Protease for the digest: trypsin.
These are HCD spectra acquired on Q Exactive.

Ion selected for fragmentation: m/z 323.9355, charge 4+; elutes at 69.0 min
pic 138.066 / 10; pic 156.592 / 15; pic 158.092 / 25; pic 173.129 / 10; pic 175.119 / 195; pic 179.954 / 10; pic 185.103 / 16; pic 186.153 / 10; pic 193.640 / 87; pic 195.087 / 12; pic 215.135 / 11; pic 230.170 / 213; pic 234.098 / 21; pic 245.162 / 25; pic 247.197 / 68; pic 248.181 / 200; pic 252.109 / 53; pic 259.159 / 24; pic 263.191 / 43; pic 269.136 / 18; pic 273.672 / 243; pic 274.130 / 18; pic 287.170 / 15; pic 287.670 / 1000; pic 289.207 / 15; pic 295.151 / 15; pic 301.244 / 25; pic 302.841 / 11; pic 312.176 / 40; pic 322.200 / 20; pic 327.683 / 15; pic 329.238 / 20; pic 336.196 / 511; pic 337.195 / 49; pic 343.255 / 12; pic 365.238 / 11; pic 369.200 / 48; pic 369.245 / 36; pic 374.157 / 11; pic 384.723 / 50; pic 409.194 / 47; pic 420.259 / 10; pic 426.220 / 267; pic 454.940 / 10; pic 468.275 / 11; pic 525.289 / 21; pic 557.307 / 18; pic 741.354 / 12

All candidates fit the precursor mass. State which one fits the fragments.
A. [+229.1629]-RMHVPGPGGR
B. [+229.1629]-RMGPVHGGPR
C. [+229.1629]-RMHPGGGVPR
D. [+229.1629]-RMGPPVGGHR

The answer is D.

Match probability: 0.99
Fragment matches:
y(2)++	156.59
y(1)-NH3	158.09
y(1)	175.12
y(3)++	185.10
b(1)++	193.64
internal GH	195.09
tag ion	230.17
internal GGH	252.11
b(2)++	259.16
b(3)++	287.67
y(2)-NH3	295.15
y(2)	312.18
b(4)-NH3++	327.68
b(4)++	336.20
y(3)	369.20
b(5)++	384.72
y(4)-NH3	409.19
y(4)	426.22
y(5)	525.29
b(3)-NH3	557.31